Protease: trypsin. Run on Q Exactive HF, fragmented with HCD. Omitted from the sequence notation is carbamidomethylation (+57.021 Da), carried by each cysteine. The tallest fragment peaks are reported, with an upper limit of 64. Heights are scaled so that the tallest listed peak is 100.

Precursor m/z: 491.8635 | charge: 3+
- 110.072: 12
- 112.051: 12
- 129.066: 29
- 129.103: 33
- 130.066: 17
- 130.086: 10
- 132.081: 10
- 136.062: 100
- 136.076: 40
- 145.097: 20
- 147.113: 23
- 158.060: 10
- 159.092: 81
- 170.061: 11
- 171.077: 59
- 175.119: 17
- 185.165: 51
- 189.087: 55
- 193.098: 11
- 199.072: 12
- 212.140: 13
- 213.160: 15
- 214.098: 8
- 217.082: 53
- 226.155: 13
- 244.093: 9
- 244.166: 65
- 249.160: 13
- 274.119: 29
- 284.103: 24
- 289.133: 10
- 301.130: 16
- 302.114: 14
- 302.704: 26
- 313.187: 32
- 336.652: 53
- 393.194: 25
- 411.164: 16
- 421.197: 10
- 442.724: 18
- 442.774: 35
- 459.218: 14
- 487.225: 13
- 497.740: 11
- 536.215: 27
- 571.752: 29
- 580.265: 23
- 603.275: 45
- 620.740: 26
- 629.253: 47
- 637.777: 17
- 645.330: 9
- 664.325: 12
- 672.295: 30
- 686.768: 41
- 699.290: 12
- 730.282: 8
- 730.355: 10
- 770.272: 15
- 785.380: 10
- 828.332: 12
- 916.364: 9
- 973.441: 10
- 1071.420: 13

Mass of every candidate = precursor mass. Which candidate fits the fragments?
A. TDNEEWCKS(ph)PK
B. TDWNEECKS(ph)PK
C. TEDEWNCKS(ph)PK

B: TDWNEECKS(ph)PK. b and y ions matched in the spectrum: 7 for A, 10 for B and 5 for C.

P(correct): 0.99
Ion assignments: y1-H2O+ 129.103; y1-NH3+ 130.086; y1+ 147.113; immonium W 159.092; a2+ 189.087; b2-H2O+ 199.072; b2+ 217.082; y2-H2O+ 226.155; y2+ 244.166; y3-H3PO4+ 313.187; y3+ 411.164; y8-H3PO4++ 487.225; y8++ 536.215; y9-H3PO4++ 580.265; y9-NH3++ 620.740; y9++ 629.253; y10-H3PO4++ 637.777; y10++ 686.768; y5+ 699.290; y6-H3PO4+ 730.355; y6+ 828.332; y8-H3PO4+ 973.441; y8+ 1071.420